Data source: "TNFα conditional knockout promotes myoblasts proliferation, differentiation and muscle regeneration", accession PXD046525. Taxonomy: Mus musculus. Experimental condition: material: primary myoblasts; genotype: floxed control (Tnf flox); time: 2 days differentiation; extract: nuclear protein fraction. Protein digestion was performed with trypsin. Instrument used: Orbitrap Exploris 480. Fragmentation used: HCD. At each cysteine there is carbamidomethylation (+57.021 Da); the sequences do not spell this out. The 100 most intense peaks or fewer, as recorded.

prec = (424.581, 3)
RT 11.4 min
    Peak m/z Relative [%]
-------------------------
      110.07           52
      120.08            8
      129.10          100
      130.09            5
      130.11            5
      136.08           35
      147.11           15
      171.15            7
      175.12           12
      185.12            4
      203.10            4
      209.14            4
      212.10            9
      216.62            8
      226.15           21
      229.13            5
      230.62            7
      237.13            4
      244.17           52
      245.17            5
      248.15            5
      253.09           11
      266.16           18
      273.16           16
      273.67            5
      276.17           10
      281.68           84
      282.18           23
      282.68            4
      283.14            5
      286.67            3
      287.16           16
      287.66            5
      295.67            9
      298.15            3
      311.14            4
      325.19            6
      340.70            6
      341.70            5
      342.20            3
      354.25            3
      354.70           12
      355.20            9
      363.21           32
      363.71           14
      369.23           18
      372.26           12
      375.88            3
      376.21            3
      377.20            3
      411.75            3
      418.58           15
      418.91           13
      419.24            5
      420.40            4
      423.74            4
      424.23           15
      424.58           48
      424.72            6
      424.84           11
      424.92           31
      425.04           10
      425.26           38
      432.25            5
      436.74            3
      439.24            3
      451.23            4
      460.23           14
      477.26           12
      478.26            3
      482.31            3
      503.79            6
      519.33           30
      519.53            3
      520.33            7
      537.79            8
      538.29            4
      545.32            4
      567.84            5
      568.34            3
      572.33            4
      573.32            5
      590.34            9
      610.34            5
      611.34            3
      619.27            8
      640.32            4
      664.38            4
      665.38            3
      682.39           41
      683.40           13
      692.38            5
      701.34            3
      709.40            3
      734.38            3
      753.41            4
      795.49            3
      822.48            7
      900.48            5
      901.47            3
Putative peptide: HKPNIYFKPK
Est. probability: 99%
Mods: none
Formula: C62H94N16O13
Calculated mass: 1270.7186 Da
Share of listed intensity explained: 62%
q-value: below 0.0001
Measured neutral mass: 1270.721 Da
Fragment matches:
y1-18	129.10
imm H	110.07
y2	244.17
precursor^3	424.58
y5	682.39
imm Y	136.08
b3	363.21
precursor^3 iso1	424.92
y4	519.33
y2-18	226.15
b2	266.16
b5-17^2	287.16
precursor-18^3	418.58
y1	147.11
b4-17	460.23
y5 iso1	683.40
precursor-18^3 iso1	418.91
y3	372.26
b4	477.26
internal FK	276.17
b5	590.34
b5^2	295.67
internal PN	212.10
imm F	120.08
b4-17^2	230.62
y4 iso1	520.33
internal PNI	325.19
y8^2	503.79
b5-17	573.32
b7	900.48
b2-18	248.15
y1-18 iso1	130.11
y2 iso1	245.17
y9^2	567.84
b5-17^2 iso1	287.66
internal YF-28	283.14
y1-17	130.09
precursor-18^3 iso2	419.24
internal YF	311.14
b5-18	572.33
b6	753.41
y3-18	354.25
b6^2	377.20
b7 iso1	901.47
internal YFK	439.24
b5-18^2	286.67
y9^2 iso1	568.34
y6	795.49